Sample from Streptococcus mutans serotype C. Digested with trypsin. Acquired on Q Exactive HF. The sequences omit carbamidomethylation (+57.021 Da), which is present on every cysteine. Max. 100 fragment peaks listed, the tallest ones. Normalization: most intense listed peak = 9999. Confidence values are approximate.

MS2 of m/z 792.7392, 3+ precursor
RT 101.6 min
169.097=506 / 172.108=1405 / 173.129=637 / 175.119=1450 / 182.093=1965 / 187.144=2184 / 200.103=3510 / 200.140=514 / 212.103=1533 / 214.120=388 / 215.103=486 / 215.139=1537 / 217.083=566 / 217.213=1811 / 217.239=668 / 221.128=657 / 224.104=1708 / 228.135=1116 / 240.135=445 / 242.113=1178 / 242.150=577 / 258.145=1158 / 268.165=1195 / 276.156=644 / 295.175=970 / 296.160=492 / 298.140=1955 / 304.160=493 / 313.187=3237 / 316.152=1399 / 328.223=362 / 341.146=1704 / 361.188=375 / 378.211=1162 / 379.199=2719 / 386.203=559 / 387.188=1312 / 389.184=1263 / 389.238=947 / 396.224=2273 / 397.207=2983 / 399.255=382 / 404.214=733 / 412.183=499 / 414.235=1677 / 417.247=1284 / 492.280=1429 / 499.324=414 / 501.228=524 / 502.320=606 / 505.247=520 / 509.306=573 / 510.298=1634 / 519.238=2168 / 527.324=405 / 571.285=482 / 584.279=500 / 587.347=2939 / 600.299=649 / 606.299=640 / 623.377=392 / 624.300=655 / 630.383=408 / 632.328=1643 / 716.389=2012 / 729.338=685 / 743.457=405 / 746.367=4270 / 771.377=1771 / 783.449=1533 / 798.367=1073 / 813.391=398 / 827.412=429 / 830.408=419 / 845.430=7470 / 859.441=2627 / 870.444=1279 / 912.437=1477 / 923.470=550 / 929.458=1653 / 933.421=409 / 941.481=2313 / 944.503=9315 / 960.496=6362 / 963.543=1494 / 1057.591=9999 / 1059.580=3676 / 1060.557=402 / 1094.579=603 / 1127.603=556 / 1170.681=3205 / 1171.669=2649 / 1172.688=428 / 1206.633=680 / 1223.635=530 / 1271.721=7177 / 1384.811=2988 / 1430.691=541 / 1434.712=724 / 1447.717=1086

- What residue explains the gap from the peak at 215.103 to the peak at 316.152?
  With a residue mass of 101.048, threonine (T) matches the gap of 101.049.

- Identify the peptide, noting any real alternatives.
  {"VDTVNASELPGSFVTINLDQEK": "near certain"}

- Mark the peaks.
  276.156 [y2]; 404.214 [y3]; 519.238 [y4]; 632.328 [y5]; 746.367 [y6]; 859.441 [y7]; 960.496 [y8]; 1059.580 [y9]; 1206.633 [y10]; 1447.717 [y13]; 845.430 [y15^2]; 215.103 [b2]; 316.152 [b3]; 600.299 [b6]; 929.458 [b9]; 258.145 [y2-H2O]; 386.203 [y3-H2O]; 387.188 [y3-NH3]; 501.228 [y4-H2O]; 729.338 [y6-NH3]; 1430.691 [y13-NH3]; 298.140 [b3-H2O]; 397.207 [b4-H2O]; 798.367 [b8-H2O]; 912.437 [b9-NH3]; 224.104 [internal-PGS-H2O]; 242.113 [internal-PGS]; 268.165 [internal-LPG]; 389.184 [internal-PGSF]
Probably mixed in: HGQSITFVAPNEMGYLQIIEK [z=3] - 389.238 [y3]; 502.320 [y4]; 630.383 [y5]; 771.377 [b7]; 870.444 [b8]; 941.481 [b9]; 1223.635 [y10]